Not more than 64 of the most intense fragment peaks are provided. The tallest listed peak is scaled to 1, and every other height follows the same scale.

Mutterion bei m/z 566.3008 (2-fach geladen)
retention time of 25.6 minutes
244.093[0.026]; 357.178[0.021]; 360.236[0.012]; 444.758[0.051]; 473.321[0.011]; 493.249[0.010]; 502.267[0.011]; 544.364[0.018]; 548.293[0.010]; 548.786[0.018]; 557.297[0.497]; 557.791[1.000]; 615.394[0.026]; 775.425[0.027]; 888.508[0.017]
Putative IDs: {"QDLC(+57.02)AALRGK": "almost certain, 99%"}
Formula: C46H82N16O15S | Monoisotopic mass: 1130.5866 Da | Precursor mass error: +0.4 ppm | Matched intensity: 97% | Cleavages seen: 7 of 9 | Order not fixed by the main ion series: R8-G9
Matched peaks:
244.093[0.026] b2; 357.178[0.021] b3; 360.236[0.012] y3; 444.758[0.051] y8^2+; 473.321[0.011] y4; 493.249[0.010] b9^2+; 502.267[0.011] y9^2+; 544.364[0.018] ?; 548.293[0.010] ?; 548.786[0.018] ?; 557.297[0.497] prec-18^2+; 557.791[1.000] prec-17^2+; 615.394[0.026] y6; 775.425[0.027] y7; 888.508[0.017] y8

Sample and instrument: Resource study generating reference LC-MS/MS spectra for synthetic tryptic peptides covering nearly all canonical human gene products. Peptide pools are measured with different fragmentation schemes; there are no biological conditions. Sample details: run type: standard. The peptide ions were fragmented by HCD. Sample: chemically synthesised peptides.